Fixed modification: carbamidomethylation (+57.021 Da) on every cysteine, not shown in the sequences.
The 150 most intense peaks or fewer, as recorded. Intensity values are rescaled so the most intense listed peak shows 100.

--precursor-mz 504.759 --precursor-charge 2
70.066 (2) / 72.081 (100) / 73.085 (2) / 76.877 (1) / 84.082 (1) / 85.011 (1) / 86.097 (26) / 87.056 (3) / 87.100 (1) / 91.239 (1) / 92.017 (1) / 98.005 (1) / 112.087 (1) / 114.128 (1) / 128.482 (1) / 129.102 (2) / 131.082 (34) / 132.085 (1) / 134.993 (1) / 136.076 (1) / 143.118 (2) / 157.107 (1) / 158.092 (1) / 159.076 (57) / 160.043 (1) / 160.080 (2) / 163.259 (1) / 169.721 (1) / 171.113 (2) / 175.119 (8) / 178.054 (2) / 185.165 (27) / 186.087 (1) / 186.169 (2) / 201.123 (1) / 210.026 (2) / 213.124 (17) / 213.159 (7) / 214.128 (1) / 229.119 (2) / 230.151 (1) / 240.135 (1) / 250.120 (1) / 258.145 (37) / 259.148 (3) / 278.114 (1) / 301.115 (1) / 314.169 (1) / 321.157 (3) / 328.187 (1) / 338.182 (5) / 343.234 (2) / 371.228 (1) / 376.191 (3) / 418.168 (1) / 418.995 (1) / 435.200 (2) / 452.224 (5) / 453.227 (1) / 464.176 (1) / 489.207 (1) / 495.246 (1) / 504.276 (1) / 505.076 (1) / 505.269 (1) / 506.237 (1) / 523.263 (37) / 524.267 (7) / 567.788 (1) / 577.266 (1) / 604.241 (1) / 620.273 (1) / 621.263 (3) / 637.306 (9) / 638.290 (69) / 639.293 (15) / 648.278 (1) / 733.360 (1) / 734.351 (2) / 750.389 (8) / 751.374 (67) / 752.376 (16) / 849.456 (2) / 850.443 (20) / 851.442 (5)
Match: SAVIN(deam)ANYR
How sure: 99%
Modified residues: deamidation on N5; Elemental formula: C43H69N13O15; Cleavages seen: 7 of 8; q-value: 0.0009; Precursor neutral mass: 1007.503 Da; Order not shown by the fragments: S1-A2
Peak assignments:
m/z 72.08: immonium V
m/z 73.09: immonium V M+1
m/z 86.10: immonium L/I
m/z 87.06: immonium N
m/z 87.10: immonium L/I M+1
m/z 112.09: immonium R-NH3
m/z 131.08: a2
m/z 132.09: a2 M+1
m/z 136.08: immonium Y
m/z 143.12: int AV-CO
m/z 157.11: y1-H2O
m/z 158.09: y1-NH3
m/z 159.08: b2
m/z 160.08: b2 M+1
m/z 171.11: int AV
m/z 175.12: y1
m/z 185.17: int VI-CO
m/z 186.09: int AN
m/z 186.17: int VI-CO M+1
m/z 201.12: int IN(deam)-CO
m/z 213.16: int VI
m/z 229.12: int IN(deam)
m/z 230.15: a3
m/z 240.14: b3-H2O
m/z 250.12: int NY-CO
m/z 258.15: b3
m/z 259.15: b3 M+1
m/z 278.11: int NY
m/z 301.12: int N(deam)AN
m/z 321.16: y2-NH3
m/z 328.19: int VIN(deam)
m/z 338.18: y2
m/z 343.23: a4
m/z 371.23: b4
m/z 376.19: y6^2
m/z 435.20: y3-NH3
m/z 452.22: y3
m/z 453.23: y3 M+1
m/z 464.18: int N(deam)ANY
m/z 523.26: y4
m/z 524.27: y4 M+1
m/z 621.26: y5-NH3
m/z 638.29: y5
m/z 639.29: y5 M+1
m/z 734.35: y6-NH3
m/z 751.37: y6
m/z 752.38: y6 M+1
m/z 850.44: y7
m/z 851.44: y7 M+1

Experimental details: Protease used: trypsin. Spectrometer: Q Exactive.